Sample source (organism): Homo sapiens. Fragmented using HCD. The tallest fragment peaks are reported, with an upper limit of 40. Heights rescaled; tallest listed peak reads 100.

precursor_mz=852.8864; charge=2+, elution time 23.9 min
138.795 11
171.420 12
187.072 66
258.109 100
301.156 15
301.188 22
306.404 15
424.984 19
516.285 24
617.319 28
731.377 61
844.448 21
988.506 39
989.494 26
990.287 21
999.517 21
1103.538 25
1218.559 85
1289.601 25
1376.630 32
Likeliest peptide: GEAASADDGSLNTSGAGPK, probability 0.99
PTMs: none
Mass error: -0.9 ppm
Matched intensity: 79%
From protein: BRISC and BRCA1-A complex member 1 (BABAM1, Q9NWV8)
Position in protein: 53-71
Species: Homo sapiens
Observed mass: 1703.758 Da
Order taken from the database: G1-E2, G9-S10, S14-A16, G17-K19
Labelled peaks: 187.072 b2+ | 258.109 b3+ | 301.188 y3+ | 516.285 y6+ | 617.319 y7+ | 731.377 y8+ | 844.448 y9+ | 988.506 y11+ | 1103.538 y12+ | 1218.559 y13+ | 1289.601 y14+ | 1376.630 y15+